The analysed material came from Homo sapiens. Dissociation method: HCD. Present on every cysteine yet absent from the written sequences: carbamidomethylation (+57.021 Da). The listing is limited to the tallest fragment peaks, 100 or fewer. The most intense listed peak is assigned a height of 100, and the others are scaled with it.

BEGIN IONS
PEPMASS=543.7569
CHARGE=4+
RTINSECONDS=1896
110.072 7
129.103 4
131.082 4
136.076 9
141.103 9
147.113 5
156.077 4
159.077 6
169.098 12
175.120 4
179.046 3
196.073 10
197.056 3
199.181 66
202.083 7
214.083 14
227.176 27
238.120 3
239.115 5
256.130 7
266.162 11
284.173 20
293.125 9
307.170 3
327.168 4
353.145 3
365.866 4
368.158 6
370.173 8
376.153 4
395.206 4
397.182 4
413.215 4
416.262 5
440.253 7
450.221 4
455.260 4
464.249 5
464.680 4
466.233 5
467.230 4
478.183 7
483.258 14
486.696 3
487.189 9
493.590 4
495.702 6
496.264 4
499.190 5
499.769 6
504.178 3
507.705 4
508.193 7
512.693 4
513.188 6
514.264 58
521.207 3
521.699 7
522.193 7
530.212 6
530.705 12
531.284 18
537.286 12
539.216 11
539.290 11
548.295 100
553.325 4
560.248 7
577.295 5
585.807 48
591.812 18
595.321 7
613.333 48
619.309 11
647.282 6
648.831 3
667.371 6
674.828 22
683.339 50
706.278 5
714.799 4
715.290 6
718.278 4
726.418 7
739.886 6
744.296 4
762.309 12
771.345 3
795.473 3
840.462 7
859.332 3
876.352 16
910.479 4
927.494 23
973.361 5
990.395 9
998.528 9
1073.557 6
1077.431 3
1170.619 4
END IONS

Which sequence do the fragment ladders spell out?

A precursor at m/z 543.7569 with charge 4+ means a neutral mass of 2170.998 Da.

Take water plus a proton (19.018) as the start and read the y series from the C-terminus:
y1 147.113: +128.095 = K
y2 284.173: +137.060 = H
y3 413.215: +129.042 = E
y4 514.264: +101.049 = T
y5 613.333: +99.069 = V
y6 726.418: +113.085 = L/I
y7 840.462: +114.044 = N
y8 927.494: +87.032 = S
y9 998.528: +71.034 = A
Spacing between the final y ion and MH+: 1173.48 = a gap (residues unknown)

b ions read from the N-terminal end; the starting point is a proton (1.007):
b2 159.077: +158.070 = perhaps A + S, or G + T (order unknown)
b4 397.182: +238.105 = perhaps H + T (order unknown)
b5 560.248: +163.066 = Y
b6 647.282: +87.034 = S
b7 762.309: +115.027 = D
b8 876.352: +114.043 = N
b9 990.395: +114.043 = N
b10 1077.431: +87.036 = S

Between the cleavages of b 1077.431 and y 998.528, by the precursor mass: 97.05 = P

So far the sequence reads [gap 158.070][gap 238.105]YSDNNSPASNLVTEHK, with masses in place of the unread parts. Leu and Ile weigh the same, so both are written L.

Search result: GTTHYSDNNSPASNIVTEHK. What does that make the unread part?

158.070 = GT (calculated 158.069)
238.105 = TH (calculated 238.107)
Whole peptide: calculated 2170.988 Da, measured 2170.998.

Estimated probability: 0.99
Peaks accounted for:
147.113	y1
284.173	y2
413.215	y3
514.264	y4
613.333	y5
307.170	y5 2+
726.418	y6
840.462	y7
927.494	y8
464.249	y8 2+
998.528	y9
499.769	y9 2+
548.295	y10 2+
365.866	y10 3+
591.812	y11 2+
648.831	y12 2+
159.077	b2
397.182	b4
560.248	b5
647.282	b6
762.309	b7
876.352	b8
990.395	b9
495.702	b9 2+
1077.431	b10
539.216	b10 2+
129.103	y1-H2O
266.162	y2-H2O
395.206	y3-H2O
595.321	y5-H2O
539.290	y10-H2O 2+
744.296	b7-H2O
859.332	b8-NH3
973.361	b9-NH3
486.696	b9-H2O 2+
487.189	b9-NH3 2+
530.212	b10-H2O 2+
530.705	b10-NH3 2+
714.799	b14-H2O 2+
715.290	b14-NH3 2+
771.345	b15-H2O 2+
131.082	a2
141.103	int PA-CO
169.098	int PA
202.083	int NS
238.120	int SPA-H2O
239.115	int TH
256.130	int SPA
368.158	int TEH
370.173	int NSPA
467.230	int VTEH
483.258	int PASNI
110.072	imm(H)
136.076	imm(Y)